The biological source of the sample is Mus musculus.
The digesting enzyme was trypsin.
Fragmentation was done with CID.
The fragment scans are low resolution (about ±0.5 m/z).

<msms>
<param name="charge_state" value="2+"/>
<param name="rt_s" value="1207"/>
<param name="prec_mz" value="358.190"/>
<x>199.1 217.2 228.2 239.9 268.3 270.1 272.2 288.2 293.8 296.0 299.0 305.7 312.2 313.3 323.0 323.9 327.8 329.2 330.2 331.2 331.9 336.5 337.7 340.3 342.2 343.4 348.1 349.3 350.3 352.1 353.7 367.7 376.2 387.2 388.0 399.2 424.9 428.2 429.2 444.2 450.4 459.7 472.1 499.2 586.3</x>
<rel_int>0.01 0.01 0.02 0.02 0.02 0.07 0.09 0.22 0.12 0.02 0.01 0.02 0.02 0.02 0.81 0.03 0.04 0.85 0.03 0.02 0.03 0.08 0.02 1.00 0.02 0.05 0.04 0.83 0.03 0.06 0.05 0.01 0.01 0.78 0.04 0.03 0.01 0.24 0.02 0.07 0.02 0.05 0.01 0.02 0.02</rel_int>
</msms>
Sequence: (ac)-SSAVGPR
Confidence in the match: 99%
Modifications: acetylation on the N-terminus
Elemental formula: C29H50N10O11
Calculated mass: 714.3661 Da
Intensity explained: 56%
Backbone bonds with an ion: 4 of 6
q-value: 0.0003
Peak identities: 270.1 b(3)-H2O; 272.2 y(2); 288.2 b(3); 293.8 y(6)^2; 312.2 y(3)-NH3; 329.2 y(3); 349.3 precursor-H2O^2; 387.2 b(4); 388.0 b(4) isotope; 428.2 y(4); 429.2 y(4) isotope; 444.2 b(5); 586.3 y(6)